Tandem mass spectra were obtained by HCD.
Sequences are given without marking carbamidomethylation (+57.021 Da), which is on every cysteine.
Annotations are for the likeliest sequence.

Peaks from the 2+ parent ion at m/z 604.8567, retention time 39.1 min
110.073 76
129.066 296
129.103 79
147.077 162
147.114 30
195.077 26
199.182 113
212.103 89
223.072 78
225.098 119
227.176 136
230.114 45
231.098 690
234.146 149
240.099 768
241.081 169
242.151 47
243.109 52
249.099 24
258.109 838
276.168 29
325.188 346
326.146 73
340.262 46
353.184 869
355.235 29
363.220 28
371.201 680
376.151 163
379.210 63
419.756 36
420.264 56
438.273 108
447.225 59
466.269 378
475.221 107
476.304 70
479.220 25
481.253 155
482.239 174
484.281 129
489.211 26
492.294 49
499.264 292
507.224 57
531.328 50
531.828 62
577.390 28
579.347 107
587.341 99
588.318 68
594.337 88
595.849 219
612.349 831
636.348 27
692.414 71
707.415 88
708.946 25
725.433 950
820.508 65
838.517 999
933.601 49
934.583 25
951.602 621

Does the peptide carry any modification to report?
None.

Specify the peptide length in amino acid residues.
10 residues in total.

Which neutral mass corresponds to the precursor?
Take the m/z, subtract 1.00728, multiply what remains by 2, and you get 1207.699 Da.

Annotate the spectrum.
110.07: H immonium, 129.10: y1-H2O, 147.11: y1, 199.18: int(IL-CO), 225.10: int(HS), 227.18: int(IL), 230.11: a2, 234.15: y2, 240.10: b2-H2O, 241.08: b2-NH3, 242.15: int(QI), 258.11: b2, 340.26: int(ILL), 353.18: b3-H2O, 355.24: int(QIL), 363.22: y6^2, 371.20: y3, 379.21: int(LQH), 466.27: b4-H2O, 476.30: y8^2, 481.25: y4-H2O, 482.24: y4-NH3, 484.28: b4, 492.29: int(LLQH), 499.26: y4, 531.33: y9-H2O^2, 531.83: y9-H2O^2 iso1, 579.35: b5-H2O, 594.34: y5-H2O, 595.85: parent-H2O^2, 612.35: y5, 725.43: y6, 934.58: y8-NH3, 951.60: y8

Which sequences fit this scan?
EQILLLQHSK (prob. 99%)